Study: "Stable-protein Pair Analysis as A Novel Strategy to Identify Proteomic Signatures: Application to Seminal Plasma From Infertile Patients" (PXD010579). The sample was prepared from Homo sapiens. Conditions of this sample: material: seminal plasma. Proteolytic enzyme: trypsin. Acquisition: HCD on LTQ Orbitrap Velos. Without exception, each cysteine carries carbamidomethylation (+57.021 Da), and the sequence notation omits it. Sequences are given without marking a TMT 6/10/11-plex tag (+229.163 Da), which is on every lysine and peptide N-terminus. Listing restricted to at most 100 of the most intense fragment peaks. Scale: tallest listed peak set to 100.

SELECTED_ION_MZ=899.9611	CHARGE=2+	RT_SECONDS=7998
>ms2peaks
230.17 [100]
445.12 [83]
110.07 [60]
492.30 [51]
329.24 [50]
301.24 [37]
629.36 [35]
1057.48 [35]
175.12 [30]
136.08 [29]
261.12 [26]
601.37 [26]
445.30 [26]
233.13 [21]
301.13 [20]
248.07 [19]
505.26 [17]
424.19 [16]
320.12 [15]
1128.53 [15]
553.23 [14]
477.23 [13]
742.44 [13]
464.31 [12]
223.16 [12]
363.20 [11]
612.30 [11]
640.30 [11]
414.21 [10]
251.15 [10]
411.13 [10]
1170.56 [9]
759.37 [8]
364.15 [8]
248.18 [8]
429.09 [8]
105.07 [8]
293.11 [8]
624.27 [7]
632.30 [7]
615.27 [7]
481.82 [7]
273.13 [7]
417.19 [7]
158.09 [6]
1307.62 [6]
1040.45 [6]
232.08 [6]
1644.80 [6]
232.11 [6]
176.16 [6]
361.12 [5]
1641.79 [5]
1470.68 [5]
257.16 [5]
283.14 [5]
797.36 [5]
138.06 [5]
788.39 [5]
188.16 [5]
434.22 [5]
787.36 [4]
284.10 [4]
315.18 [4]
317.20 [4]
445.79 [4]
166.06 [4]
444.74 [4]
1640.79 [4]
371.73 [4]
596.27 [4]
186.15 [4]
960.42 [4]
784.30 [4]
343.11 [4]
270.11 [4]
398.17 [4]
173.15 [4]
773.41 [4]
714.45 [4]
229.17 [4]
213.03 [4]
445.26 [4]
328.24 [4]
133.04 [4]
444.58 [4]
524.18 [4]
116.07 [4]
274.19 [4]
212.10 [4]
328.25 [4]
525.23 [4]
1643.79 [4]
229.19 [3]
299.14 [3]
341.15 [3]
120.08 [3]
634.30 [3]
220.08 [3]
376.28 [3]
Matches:
1) VYHLPYYEACVR: secure, 99%
Calculated mass: 1797.9075 Da
Precursor error: +0.1 ppm
Share of listed intensity explained: 54%
Protein's organism: Homo sapiens
Explained peaks: 230.17 (cleaved tag) | 110.07 (immonium H) | 492.30 (b2) | 329.24 (b1) | 301.24 (a1) | 629.36 (b3) | 1057.48 (y8) | 175.12 (y1) | 136.08 (immonium Y) | 601.37 (a3) | 505.26 (y4) | 424.19 (int PYY) | 553.23 (int PYYE) | 742.44 (b4) | 464.31 (a2) | 414.21 (int YHL) | 1170.56 (y9) | 364.15 (int YEA) | 624.27 (int PYYEA) | 417.19 (y3-NH3) | 158.09 (y1-NH3) | 1307.62 (y10) | 1040.45 (y8-NH3) | 361.12 (int EAC) | 1470.68 (y11) | 257.16 (y2-NH3) | 797.36 (y6) | 434.22 (y3) | 960.42 (y7) | 784.30 (int PYYEAC) | 343.11 (int EAC-H2O) | 714.45 (a4) | 133.04 (immonium C(cam)) | 524.18 (int YEAC) | 274.19 (y2) | 634.30 (y5)